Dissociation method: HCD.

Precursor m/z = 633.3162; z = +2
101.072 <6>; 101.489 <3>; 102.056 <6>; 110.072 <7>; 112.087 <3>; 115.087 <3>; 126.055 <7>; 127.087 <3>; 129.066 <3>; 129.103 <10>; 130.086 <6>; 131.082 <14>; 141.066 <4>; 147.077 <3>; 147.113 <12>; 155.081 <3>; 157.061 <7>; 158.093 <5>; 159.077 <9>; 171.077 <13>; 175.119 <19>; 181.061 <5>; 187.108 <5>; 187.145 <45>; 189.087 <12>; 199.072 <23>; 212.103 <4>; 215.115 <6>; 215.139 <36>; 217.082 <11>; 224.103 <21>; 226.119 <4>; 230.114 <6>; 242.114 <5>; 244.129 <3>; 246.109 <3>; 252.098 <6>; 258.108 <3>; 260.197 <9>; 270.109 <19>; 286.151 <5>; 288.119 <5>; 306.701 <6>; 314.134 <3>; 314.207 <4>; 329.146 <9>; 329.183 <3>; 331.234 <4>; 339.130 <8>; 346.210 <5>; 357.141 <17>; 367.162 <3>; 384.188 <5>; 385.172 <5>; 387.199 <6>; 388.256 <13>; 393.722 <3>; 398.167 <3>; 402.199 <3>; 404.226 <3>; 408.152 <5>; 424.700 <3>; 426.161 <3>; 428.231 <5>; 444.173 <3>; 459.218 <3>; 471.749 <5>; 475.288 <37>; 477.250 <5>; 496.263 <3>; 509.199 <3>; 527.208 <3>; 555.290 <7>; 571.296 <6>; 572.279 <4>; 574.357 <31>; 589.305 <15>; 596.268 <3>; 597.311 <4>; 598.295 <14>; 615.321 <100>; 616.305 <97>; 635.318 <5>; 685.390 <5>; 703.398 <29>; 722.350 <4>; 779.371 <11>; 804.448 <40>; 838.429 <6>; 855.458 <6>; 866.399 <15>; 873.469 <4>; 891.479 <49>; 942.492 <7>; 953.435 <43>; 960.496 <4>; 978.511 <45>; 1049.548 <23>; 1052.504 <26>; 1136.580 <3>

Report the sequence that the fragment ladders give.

Precursor at m/z 633.3162 and 2+, hence neutral mass 1264.618 Da.

The y series is read from the C-terminus and starts from water plus a proton (19.018):
y1 147.113: +128.095 = K
y2 260.197: +113.084 = L/I
y3 331.234: +71.037 = A
y4 388.256: +57.022 = G
y5 475.288: +87.032 = S
y6 574.357: +99.069 = V
y7 703.398: +129.041 = E
y8 804.448: +101.050 = T
y9 891.479: +87.031 = S
y10 978.511: +87.032 = S
y11 1049.548: +71.037 = A
y12 1136.580: +87.032 = S
End of the y ladder to MH+: 129.05 = E

b series (read from the N-terminus; start 1.007, a proton):
b2 217.082: +216.075 = a gap consistent with D + T, or E + S
b3 288.119: +71.037 = A

So the match is ESASSTEVSGALK, and its mass works out to 1264.615 Da. The mass differences alone cannot distinguish L from I.

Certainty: firm
Peak annotations: 102.06 a1 | 129.10 y1-H2O | 130.09 y1-NH3 | 147.11 y1 | 189.09 a2 | 199.07 b2-H2O | 217.08 b2 | 226.12 int VSG-H2O | 244.13 int VSG | 246.11 int SAS | 260.20 y2 | 270.11 b3-H2O | 288.12 b3 | 314.21 y3-NH3 | 329.18 int SGAL | 331.23 y3 | 357.14 b4-H2O | 388.26 y4 | 393.72 y8-H2O²⁺ | 444.17 b5-H2O | 475.29 y5 | 574.36 y6 | 685.39 y7-H2O | 703.40 y7 | 804.45 y8 | 873.47 y9-H2O | 891.48 y9 | 960.50 y10-H2O | 978.51 y10 | 1049.55 y11 | 1136.58 y12